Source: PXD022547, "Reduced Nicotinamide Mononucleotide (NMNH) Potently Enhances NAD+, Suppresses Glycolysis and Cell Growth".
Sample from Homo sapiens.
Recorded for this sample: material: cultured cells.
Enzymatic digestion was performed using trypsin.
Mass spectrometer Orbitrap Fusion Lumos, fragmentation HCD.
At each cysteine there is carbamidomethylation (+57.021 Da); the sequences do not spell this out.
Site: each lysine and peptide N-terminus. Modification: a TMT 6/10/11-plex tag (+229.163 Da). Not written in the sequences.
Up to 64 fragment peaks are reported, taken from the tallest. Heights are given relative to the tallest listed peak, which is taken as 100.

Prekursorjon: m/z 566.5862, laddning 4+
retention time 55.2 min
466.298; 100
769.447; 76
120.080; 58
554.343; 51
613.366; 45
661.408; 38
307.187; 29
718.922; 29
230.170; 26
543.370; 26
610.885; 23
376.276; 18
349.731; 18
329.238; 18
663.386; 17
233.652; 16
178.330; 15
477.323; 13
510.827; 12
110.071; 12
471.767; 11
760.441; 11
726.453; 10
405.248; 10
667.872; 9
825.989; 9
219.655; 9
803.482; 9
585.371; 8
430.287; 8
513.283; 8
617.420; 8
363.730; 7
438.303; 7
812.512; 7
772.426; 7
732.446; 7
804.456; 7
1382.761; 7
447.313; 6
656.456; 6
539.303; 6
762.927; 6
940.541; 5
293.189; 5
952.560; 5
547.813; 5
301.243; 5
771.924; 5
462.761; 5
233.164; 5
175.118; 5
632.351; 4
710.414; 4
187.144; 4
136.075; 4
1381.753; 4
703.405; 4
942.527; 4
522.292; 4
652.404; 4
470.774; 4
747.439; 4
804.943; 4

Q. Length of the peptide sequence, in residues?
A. Length: 14 residues.

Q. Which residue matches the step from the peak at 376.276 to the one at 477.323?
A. Gap: 101.047 | Match: threonine (T) | Residue mass: 101.048

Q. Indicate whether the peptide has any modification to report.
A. No modification to report.

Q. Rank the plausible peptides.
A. VHFITDTLSKGETK
Reliability: very high

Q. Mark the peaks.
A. 376.28 is y1 | 477.32 is y2 | 663.39 is y4 | 510.83 is y5²⁺ | 554.34 is y6²⁺ | 610.89 is y7²⁺ | 661.41 is y8²⁺ | 718.92 is y9²⁺ | 769.45 is y10²⁺ | 825.99 is y11²⁺ | 329.24 is b1 | 466.30 is b2 | 233.65 is b2²⁺ | 613.37 is b3 | 307.19 is b3²⁺ | 726.45 is b4 | 363.73 is b4²⁺ | 942.53 is b6 | 471.77 is b6²⁺ | 522.29 is b7²⁺ | 652.40 is y8-H2O²⁺ | 710.41 is y9-NH3²⁺ | 760.44 is y10-H2O²⁺ | 405.25 is b5-H2O²⁺ | 462.76 is b6-H2O²⁺ | 513.28 is b7-H2O²⁺ | 301.24 is a1 | 438.30 is a2 | 585.37 is a3 | 110.07 is immonium H | 120.08 is immonium F | 230.17 is tag ion